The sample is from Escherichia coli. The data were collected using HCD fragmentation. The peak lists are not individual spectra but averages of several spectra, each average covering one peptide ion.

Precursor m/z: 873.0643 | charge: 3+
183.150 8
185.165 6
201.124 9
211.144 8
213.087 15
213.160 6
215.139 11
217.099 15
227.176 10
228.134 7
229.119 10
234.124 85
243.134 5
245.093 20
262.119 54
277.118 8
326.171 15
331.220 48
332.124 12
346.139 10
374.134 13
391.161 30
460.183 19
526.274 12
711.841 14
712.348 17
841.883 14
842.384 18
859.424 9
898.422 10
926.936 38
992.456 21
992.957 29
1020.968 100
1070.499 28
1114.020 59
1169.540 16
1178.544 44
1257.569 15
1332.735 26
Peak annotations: y2 +RR = 331.220 | y11 2+ = 711.841 | y13 2+ +ME = 841.883 | y14 2+ +L = 898.422 | y15 2+ +G = 926.936 | y16 2+ +M = 992.456 | y17 2+ +G = 1020.968 | y18 2+ +V = 1070.499 | y19 2+ +S = 1114.020 | y20 2+ +E = 1178.544 | b2 +NF = 262.119 | b3 +E = 391.161 | y4-NH3 = 526.274 | y5-NH3 = 712.348 | y6-NH3 = 859.424 | y20-H2O 2+ = 1169.540 | b2-NH3 = 245.093 | b3-NH3 = 374.134 | b4-H2O = 460.183 | a2 = 234.124 | int(PD) = 213.087 | int(FE) = 277.118 | y13 2+ iso1 = 842.384 | y16 2+ iso1 = 992.957
Rank 1: NFESVGMGLMETGMAWFWPDRR
Confidence in the match: highly likely
Other possibilities: none
Chemical formula: C117H169N31O32S3; Calculated mass: 2616.1712 Da; Backbone bonds with an ion: 10 of 21; Protein match: Lipid A biosynthesis lauroyltransferase (lpxL, P0ACV0); Position in protein: 82-103; Taxon: Escherichia coli